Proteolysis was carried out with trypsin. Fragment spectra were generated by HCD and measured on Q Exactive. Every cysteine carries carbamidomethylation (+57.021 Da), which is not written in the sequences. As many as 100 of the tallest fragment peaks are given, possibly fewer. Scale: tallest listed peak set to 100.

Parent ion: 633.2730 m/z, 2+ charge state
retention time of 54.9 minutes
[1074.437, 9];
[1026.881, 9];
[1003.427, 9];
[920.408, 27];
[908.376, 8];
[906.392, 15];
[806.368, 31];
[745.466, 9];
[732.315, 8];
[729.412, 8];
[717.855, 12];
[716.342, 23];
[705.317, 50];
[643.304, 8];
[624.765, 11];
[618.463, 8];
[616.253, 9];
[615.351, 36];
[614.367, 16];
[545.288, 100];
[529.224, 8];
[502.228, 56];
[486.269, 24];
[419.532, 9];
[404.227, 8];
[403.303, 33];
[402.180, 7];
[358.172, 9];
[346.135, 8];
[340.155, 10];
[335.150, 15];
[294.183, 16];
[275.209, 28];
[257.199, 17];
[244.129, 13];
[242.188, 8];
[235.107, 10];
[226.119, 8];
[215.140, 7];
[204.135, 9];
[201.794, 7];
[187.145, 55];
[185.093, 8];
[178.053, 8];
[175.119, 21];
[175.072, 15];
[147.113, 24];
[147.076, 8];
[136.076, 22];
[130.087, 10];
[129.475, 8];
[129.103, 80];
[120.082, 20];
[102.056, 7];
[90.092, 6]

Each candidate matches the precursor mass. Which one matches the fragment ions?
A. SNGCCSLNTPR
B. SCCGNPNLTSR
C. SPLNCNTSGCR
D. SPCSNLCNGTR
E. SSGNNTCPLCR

Candidate E: SSGNNTCPLCR. Matched b and y ions: 1 for A, 1 for B, 3 for C, 2 for D and 8 for E.

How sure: firm, 99%
Peak identities: 175.119 y1; 335.150 y2; 545.288 y4; 705.317 y5; 806.368 y6; 920.408 y7; 175.072 b2; 346.135 b4; 1074.437 y9-NH3; 147.076 a2; 624.765 parent-NH3^2